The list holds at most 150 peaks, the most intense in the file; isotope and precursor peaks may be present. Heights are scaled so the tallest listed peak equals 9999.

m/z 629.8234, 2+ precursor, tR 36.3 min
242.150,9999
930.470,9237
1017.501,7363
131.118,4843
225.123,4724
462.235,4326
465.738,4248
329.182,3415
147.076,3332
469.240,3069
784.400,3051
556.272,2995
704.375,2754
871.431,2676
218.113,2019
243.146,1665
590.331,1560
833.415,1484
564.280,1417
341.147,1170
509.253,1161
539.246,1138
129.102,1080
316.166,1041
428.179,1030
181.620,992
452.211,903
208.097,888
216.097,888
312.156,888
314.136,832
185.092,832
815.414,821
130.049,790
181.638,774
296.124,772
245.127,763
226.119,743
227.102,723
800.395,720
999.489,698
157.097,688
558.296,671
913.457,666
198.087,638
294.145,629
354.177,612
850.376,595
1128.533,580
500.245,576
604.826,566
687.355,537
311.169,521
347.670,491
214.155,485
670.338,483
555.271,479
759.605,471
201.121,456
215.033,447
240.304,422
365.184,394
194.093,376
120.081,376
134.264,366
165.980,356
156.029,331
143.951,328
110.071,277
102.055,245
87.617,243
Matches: {"LQSPENKPFAQ": 0.99}
PTMs: none
Formula: C56H87N15O18
Precursor error: -2.5 ppm
Backbone bonds with an ion: 9 of 10
Fragment assignments: y1 = 147.08 | y2 = 218.11 | y3 = 365.18 | y4 = 462.24 | y5 = 590.33 | y6 = 704.38 | y7 = 833.42 | y8 = 930.47 | y8++ = 465.74 | y9 = 1017.50 | y9++ = 509.25 | b2 = 242.15 | b3 = 329.18 | y1-NH3 = 130.05 | y9-H2O = 999.49 | y9-H2O++ = 500.25 | y10-NH3 = 1128.53 | y10-H2O++ = 564.28 | b2-NH3 = 225.12 | b3-H2O = 311.17 | b3-NH3 = 312.16 | a2 = 214.16 | internal SP-CO = 157.10 | internal SP = 185.09 | internal QS-H2O = 198.09 | internal QS = 216.10 | internal PE = 227.10 | internal NK = 243.15 | internal PF = 245.13 | internal SPE-H2O = 296.12 | internal SPE = 314.14 | internal PFA = 316.17 | internal PEN = 341.15 | internal SPEN = 428.18 | internal PENK = 469.24 | immonium E = 102.06 | immonium F = 120.08

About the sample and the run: Source organism: Arabidopsis thaliana. Conditions of this sample: genotype: DCS2 overexpression (YFP tag); treatment: immunoprecipitation bait DCS2 (YFP tag). The protease used was trypsin. Instrument: Orbitrap Fusion; fragmentation: HCD.